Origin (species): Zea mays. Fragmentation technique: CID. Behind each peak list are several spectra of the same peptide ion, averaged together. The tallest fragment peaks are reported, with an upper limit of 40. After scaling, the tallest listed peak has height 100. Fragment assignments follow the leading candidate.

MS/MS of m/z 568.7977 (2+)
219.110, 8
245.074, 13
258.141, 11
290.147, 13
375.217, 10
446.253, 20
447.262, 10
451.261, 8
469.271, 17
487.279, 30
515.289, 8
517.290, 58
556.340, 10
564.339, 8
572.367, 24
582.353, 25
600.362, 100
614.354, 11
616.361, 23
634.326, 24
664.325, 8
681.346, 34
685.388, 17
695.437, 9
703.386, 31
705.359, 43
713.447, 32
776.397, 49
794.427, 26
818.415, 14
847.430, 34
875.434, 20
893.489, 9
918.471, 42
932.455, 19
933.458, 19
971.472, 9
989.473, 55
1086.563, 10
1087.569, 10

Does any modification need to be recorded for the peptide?
Yes: carbamidomethylation on C9.

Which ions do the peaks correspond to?
y5 634.33, y6 705.36, y7 776.40, y8 847.43, y9 918.47, b2 219.11, b3 290.15

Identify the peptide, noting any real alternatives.
FAAAAASLC[+57.0215]VR (confidence 0.99)

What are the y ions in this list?
y5, y6, y7, y8 and y9.

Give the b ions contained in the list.
b2 and b3.